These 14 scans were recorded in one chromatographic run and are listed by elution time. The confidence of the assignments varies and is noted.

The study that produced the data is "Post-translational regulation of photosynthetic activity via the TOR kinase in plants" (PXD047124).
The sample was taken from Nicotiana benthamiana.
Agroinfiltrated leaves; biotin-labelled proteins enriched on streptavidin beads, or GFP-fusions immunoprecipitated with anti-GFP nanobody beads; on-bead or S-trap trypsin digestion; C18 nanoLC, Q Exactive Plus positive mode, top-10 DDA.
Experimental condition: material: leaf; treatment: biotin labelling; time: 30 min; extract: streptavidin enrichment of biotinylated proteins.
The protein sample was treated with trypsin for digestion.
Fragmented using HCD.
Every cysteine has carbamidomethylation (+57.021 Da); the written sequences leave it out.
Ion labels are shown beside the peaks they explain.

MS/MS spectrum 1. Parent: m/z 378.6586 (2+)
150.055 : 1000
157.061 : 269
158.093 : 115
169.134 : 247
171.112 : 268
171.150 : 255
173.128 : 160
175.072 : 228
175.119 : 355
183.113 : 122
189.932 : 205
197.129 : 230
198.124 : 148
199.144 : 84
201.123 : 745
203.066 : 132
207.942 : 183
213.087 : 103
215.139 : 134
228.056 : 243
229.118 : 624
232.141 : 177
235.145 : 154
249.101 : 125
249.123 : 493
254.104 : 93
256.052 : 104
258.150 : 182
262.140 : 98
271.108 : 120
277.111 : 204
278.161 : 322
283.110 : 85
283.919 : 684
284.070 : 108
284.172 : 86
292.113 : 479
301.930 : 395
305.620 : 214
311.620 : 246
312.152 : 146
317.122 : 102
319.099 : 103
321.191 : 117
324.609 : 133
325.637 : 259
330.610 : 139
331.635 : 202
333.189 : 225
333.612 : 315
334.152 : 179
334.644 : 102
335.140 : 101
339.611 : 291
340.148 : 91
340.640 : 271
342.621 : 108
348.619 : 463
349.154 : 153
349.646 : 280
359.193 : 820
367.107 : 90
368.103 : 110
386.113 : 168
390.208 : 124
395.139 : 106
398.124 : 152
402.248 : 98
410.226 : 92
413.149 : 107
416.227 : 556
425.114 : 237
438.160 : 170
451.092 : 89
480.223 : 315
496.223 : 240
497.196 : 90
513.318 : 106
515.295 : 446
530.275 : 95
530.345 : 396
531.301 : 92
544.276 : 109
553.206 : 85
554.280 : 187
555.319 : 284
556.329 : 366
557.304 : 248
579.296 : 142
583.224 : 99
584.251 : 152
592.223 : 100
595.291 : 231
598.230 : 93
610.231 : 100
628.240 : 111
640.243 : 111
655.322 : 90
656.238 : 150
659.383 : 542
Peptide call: unidentified

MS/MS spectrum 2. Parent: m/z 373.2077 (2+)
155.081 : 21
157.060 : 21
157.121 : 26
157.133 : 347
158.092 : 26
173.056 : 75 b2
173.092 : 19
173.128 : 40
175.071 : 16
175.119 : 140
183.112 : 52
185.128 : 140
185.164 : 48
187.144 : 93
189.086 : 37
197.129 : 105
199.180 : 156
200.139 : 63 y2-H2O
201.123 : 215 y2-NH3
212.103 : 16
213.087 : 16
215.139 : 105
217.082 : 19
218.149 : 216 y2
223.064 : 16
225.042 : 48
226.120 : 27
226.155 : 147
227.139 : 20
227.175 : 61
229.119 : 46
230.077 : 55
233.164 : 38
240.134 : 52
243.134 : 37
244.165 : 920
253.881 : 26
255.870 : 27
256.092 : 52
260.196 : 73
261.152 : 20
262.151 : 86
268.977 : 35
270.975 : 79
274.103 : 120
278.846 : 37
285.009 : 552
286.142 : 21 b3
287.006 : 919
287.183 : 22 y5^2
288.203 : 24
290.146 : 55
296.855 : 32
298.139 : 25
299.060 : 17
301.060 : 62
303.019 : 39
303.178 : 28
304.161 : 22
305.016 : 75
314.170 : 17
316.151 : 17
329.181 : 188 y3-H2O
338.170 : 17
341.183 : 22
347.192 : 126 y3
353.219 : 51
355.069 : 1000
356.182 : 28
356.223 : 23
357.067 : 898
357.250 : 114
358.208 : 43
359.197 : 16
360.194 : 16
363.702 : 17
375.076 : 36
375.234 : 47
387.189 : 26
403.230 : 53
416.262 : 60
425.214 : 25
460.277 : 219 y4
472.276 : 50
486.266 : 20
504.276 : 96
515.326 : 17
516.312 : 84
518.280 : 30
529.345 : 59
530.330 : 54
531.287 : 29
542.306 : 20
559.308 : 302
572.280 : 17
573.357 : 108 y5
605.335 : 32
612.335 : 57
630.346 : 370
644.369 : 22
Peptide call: GDLIEAK (about even, 40%)

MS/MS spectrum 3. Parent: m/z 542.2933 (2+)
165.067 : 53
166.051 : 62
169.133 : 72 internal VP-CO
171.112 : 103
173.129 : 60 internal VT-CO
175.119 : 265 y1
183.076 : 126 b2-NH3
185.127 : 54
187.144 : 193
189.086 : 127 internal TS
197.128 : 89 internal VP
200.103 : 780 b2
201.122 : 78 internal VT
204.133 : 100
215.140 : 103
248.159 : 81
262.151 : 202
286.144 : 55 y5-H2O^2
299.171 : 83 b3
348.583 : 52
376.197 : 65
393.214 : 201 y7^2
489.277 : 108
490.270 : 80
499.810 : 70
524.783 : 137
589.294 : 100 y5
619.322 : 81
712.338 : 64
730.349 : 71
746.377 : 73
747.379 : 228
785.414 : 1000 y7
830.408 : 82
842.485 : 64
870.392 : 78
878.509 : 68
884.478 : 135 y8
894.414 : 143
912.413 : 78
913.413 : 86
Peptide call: AQVPVTSPER (more likely than not, 65%)

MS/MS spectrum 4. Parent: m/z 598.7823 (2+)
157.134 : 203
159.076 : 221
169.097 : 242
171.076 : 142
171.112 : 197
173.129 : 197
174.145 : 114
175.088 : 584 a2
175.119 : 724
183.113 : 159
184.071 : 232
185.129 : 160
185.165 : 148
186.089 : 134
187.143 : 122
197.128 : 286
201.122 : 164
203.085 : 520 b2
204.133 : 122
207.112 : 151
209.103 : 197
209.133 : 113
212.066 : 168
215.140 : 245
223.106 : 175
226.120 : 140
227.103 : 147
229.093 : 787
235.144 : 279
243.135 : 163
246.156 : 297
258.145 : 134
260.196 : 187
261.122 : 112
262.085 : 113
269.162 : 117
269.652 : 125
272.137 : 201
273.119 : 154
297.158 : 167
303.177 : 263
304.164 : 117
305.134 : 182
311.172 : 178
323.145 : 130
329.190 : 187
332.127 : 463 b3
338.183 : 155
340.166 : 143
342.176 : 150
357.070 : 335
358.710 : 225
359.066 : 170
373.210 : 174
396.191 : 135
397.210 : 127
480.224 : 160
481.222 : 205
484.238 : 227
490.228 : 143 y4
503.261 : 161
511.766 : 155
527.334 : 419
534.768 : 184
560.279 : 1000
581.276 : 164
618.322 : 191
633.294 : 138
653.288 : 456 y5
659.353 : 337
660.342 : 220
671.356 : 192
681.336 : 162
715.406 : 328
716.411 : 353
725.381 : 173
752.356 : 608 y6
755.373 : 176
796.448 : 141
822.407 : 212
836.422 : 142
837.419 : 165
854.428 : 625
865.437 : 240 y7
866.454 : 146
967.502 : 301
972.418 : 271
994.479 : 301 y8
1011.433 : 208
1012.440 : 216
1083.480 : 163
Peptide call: AMEIVYNNDK (more likely than not, 65%)

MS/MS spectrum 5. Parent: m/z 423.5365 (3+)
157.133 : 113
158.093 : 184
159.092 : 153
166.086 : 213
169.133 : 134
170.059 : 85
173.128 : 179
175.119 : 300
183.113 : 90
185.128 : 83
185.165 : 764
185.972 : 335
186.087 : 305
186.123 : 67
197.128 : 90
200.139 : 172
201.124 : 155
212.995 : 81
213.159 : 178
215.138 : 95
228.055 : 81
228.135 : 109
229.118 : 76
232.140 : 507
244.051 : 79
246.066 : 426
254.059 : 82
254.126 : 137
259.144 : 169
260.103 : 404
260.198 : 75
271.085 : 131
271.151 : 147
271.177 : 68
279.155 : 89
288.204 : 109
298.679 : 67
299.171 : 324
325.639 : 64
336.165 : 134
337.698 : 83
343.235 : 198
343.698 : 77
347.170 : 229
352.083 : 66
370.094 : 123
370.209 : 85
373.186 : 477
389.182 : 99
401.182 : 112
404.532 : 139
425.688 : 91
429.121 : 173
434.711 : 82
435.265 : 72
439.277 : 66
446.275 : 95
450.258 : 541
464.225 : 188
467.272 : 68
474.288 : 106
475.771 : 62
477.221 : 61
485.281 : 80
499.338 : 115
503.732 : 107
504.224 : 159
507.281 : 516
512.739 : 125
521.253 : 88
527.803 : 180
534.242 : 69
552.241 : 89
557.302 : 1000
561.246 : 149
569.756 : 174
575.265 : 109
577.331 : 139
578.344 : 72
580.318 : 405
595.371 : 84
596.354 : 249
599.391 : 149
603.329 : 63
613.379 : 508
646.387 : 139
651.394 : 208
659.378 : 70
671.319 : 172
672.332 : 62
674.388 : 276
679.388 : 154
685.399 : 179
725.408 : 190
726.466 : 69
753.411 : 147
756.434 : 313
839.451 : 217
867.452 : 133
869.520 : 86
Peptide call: not identified
Part of the spectrum fits: VINALAKPIDGR, charge 3, m/z 422.92; its peaks: y1 175.119, b2 213.159, y2 232.140, y3 347.170, y5 557.302, y6 685.399, y7 756.434, y8 869.520

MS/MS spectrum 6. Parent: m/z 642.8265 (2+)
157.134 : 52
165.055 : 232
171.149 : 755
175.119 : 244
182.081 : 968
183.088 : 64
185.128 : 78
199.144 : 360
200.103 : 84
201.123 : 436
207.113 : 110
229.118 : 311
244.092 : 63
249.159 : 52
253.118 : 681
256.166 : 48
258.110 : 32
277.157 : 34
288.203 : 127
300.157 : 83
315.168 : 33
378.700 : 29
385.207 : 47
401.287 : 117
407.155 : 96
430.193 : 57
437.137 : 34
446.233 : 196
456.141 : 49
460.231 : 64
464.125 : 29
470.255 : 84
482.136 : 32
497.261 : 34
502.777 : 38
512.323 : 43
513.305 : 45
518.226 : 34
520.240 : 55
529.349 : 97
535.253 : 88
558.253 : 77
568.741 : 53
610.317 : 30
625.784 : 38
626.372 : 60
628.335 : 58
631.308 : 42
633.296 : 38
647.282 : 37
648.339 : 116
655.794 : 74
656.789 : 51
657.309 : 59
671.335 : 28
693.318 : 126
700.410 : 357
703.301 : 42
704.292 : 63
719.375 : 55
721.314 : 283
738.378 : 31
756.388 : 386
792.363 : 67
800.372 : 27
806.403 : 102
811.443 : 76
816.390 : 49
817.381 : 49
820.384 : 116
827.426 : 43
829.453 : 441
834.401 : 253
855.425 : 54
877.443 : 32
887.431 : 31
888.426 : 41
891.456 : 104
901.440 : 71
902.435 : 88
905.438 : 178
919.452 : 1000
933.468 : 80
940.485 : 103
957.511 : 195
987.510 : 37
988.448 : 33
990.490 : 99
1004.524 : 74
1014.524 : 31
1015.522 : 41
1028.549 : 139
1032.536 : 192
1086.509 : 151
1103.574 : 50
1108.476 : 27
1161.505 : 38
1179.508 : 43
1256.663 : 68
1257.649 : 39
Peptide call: none found

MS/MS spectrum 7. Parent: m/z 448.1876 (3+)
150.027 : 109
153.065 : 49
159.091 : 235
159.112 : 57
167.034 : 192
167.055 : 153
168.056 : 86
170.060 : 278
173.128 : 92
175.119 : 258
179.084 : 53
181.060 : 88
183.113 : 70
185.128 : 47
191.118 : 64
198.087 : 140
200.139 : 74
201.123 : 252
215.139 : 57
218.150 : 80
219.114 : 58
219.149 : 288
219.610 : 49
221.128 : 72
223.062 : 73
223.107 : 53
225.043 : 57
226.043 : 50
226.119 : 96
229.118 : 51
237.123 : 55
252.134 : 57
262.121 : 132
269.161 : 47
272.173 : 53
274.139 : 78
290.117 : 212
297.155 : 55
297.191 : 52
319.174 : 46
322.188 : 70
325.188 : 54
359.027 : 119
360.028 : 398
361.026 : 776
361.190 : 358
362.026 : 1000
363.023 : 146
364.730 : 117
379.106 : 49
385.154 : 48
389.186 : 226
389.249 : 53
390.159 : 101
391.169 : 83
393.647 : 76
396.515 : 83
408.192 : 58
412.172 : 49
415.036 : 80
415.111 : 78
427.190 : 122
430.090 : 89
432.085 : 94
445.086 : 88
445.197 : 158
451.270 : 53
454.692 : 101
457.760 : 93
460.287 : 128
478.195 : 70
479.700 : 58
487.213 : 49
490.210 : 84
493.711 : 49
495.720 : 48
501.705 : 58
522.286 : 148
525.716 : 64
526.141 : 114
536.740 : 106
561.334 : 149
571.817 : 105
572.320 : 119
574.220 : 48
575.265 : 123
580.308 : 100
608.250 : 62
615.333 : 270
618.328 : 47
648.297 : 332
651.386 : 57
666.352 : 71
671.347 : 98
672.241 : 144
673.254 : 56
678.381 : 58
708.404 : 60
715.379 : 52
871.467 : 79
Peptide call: unknown

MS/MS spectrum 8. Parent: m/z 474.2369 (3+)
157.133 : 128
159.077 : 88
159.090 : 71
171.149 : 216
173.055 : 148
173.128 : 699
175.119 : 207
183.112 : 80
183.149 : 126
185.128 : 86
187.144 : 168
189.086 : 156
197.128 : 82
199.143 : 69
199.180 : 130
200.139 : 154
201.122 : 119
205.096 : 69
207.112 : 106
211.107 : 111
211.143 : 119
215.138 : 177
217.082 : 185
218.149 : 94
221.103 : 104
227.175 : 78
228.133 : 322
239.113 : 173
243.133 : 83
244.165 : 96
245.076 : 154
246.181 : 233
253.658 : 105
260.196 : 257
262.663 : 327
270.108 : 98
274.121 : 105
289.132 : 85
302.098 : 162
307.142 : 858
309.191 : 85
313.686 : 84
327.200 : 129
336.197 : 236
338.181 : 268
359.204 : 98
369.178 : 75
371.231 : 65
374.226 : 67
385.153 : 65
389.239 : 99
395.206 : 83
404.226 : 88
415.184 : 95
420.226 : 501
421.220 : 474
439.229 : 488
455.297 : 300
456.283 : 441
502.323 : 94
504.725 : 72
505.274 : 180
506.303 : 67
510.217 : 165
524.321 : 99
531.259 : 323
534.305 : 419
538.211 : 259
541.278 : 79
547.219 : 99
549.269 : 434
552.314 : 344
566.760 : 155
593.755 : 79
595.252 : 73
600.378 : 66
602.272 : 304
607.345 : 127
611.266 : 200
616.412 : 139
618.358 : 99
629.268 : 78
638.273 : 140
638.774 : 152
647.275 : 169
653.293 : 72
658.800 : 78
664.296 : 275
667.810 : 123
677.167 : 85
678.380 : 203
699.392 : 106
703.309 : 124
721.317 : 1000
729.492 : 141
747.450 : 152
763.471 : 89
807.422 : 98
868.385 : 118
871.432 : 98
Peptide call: none found

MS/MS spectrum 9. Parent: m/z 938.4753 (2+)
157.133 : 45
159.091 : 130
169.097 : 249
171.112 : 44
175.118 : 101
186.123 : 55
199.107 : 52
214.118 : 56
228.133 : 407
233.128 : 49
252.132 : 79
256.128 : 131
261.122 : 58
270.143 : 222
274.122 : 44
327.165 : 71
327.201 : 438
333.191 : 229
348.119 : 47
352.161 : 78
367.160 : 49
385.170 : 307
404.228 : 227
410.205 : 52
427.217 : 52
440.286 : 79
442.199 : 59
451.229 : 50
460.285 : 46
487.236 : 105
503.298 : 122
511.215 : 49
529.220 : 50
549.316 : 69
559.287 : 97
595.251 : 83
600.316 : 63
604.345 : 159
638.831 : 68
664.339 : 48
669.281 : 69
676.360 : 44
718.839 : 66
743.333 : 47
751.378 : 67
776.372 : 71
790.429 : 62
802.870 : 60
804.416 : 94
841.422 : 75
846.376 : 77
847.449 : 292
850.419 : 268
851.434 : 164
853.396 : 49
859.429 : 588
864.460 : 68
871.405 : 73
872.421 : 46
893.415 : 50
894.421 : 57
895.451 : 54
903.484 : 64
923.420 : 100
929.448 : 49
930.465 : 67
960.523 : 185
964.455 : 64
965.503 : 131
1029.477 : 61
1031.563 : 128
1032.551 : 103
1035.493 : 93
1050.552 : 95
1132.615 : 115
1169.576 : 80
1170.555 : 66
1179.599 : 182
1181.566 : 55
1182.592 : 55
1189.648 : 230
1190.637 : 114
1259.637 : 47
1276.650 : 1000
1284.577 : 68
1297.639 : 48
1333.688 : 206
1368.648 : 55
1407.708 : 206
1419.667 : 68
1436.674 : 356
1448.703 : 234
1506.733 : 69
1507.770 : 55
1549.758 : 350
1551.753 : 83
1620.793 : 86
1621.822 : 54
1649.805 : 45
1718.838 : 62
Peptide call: unassigned

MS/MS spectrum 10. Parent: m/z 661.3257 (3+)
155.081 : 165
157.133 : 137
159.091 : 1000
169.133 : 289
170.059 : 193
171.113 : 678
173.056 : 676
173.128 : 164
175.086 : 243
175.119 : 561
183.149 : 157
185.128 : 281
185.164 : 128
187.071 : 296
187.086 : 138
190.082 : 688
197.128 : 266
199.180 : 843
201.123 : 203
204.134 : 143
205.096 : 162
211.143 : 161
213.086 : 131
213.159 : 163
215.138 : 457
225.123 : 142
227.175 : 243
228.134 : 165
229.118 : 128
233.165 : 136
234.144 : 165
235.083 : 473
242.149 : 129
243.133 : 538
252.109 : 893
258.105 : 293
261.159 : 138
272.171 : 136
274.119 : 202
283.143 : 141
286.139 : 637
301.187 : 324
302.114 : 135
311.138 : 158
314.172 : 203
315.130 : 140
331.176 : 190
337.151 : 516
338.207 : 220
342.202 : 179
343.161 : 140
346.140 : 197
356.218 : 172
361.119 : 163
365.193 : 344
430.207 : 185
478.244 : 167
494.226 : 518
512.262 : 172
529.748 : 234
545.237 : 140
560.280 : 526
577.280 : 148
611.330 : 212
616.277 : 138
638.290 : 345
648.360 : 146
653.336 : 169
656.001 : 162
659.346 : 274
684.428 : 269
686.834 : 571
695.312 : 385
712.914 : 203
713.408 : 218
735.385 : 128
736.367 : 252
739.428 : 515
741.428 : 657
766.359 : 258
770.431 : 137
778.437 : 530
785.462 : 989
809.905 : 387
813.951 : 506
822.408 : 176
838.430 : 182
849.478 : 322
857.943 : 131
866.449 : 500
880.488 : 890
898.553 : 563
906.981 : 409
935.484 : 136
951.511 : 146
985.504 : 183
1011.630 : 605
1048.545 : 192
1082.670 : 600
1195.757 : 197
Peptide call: unassigned
Part of the spectrum fits: GLDAAMNDLALITGQRPVK, charge 3, m/z 661.70; its peaks: b2 171.113, b3 286.139, y7 785.462, y8 898.553, y9 1011.630, y10 1082.670, y11 1195.757

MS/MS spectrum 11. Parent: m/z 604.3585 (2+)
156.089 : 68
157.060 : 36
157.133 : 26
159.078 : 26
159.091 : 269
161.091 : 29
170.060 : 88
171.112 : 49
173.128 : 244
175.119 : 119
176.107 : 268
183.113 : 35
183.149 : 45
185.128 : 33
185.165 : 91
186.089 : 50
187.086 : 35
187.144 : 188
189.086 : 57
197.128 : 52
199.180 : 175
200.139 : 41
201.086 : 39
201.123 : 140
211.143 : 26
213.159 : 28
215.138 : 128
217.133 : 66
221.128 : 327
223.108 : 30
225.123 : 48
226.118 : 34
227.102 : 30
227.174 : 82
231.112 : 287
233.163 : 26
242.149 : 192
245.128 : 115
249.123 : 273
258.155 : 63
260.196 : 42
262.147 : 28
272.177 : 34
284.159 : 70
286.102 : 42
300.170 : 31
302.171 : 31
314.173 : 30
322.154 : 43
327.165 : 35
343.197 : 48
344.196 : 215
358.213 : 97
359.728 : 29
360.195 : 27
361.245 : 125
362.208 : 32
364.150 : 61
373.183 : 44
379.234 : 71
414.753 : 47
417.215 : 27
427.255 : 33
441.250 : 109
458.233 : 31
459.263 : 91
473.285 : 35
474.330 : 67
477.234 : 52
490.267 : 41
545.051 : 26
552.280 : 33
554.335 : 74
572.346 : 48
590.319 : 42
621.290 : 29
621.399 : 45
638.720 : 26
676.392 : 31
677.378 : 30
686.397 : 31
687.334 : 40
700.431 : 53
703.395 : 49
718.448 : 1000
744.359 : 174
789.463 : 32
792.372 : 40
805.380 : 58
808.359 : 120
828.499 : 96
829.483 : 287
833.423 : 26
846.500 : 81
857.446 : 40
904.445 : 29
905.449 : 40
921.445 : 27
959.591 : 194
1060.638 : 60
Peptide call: none found

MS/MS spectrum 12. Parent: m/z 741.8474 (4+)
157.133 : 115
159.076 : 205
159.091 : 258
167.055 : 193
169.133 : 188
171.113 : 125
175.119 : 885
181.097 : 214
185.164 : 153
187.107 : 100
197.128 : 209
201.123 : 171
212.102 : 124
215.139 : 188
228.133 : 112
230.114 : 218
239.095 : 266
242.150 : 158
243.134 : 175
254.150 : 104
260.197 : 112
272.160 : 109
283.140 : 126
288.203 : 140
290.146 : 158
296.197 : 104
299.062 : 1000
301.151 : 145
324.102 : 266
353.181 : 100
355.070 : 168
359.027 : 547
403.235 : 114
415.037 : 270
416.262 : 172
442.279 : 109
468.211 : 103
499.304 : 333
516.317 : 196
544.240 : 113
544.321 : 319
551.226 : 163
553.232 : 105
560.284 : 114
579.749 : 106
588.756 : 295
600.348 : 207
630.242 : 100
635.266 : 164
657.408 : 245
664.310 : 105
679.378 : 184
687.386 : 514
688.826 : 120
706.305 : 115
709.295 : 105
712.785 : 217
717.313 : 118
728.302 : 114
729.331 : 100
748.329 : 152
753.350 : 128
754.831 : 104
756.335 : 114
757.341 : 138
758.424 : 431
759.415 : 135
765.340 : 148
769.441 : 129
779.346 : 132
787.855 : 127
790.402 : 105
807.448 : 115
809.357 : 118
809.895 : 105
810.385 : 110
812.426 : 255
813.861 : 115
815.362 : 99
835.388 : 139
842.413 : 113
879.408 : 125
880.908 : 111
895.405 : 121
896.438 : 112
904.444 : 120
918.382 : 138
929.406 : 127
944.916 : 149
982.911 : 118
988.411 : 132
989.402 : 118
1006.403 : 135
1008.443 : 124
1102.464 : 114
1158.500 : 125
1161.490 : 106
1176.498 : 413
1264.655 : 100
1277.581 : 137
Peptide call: none found

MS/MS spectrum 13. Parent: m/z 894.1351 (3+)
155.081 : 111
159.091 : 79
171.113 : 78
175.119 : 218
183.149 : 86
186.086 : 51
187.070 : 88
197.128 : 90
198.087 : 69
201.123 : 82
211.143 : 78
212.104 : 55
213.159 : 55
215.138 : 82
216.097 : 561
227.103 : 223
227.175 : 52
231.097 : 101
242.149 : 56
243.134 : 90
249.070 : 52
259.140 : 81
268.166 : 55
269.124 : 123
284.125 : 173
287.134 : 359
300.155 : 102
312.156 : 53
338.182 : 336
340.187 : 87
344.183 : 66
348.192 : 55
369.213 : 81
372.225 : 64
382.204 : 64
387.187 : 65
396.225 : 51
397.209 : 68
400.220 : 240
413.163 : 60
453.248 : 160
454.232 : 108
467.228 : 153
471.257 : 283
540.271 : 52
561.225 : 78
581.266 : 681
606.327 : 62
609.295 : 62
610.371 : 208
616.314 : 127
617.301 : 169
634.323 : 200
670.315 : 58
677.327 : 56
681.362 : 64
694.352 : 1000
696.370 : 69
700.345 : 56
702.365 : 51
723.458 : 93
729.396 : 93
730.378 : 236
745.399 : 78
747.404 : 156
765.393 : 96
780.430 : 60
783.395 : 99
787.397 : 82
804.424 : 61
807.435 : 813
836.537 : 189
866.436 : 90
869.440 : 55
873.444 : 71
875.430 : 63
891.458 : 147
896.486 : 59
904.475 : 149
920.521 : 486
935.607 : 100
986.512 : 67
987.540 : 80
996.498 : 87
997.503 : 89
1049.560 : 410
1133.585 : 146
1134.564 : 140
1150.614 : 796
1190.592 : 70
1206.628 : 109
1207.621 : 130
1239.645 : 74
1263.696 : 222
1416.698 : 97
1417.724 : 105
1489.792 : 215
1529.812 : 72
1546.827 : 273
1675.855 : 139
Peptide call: not identified

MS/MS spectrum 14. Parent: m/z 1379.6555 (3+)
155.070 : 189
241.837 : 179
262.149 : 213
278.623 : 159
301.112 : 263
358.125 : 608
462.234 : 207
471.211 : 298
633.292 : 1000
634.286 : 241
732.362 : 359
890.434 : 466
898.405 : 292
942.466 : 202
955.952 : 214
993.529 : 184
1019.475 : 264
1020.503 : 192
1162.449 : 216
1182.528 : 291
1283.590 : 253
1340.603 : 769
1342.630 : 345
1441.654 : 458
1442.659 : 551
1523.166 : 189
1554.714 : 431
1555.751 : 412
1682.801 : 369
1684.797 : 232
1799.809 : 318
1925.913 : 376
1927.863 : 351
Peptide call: no confident match